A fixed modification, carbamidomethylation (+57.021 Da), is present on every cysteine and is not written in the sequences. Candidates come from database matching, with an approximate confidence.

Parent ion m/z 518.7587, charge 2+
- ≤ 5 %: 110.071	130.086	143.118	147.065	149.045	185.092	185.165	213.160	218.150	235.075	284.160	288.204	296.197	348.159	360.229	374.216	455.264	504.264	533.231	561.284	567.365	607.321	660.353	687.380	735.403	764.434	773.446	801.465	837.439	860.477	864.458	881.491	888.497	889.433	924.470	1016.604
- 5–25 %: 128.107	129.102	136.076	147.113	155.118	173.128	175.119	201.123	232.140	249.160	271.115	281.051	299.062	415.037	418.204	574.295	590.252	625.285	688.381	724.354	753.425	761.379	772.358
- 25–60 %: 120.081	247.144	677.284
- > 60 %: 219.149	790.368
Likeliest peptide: FVLSGDGEGR, almost certain
Theoretical neutral mass: 1035.4985 Da; Precursor mass error: +4.2 ppm; Cleavages seen: 8 of 9; Residues whose order the peaks leave open: G7-E8
Ion assignments:
120.081,Imm-F
173.128,int(LS-CO)
175.119,y1
185.165,int(VL-CO)
201.123,int(LS)
213.160,int(VL)
219.149,a2
232.140,y2
247.144,b2
360.229,b3
418.204,y4
533.231,y5
590.252,y6
677.284,y7
772.358,y8-H2O
790.368,y8
889.433,y9

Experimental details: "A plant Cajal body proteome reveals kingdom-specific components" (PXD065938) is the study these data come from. The sample was prepared from Nicotiana benthamiana. Experimental condition: material: leaf nuclear fractions and isolated Cajal bodies; extract: fluorescence-activated sorted nuclei and particles, crosslink reversed; method: label-free, Orbitrap Exploris 480, top20 HCD; pooled peak list. The proteins had been digested by trypsin. Where isotope peaks gave a fragment's charge, it was converted to its singly charged m/z.